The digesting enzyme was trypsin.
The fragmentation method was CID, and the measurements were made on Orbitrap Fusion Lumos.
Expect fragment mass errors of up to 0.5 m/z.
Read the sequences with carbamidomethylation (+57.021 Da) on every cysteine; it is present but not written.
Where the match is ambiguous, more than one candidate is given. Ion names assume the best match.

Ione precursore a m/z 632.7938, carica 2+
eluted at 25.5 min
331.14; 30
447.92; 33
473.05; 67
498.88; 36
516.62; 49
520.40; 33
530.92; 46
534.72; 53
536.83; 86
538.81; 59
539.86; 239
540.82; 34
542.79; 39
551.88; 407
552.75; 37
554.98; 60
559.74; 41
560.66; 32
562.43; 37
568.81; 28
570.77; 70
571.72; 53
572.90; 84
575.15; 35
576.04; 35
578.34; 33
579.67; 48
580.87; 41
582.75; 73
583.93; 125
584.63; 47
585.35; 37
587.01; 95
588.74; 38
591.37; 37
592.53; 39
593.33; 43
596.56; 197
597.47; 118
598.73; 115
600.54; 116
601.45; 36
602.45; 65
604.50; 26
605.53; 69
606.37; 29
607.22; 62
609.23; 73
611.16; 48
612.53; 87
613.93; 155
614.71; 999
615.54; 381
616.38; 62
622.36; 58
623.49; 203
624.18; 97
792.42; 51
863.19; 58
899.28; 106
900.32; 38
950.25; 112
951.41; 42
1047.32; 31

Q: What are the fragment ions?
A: 331.14 y3; 539.86 y10++; 792.42 b7; 950.25 y9; 951.41 y9 isotope; 1047.32 b10

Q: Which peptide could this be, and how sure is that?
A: {"ADKSDCDAALAK": "99%"}

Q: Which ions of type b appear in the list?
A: b7 and b10.

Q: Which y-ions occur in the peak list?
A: y3, y9 and y10.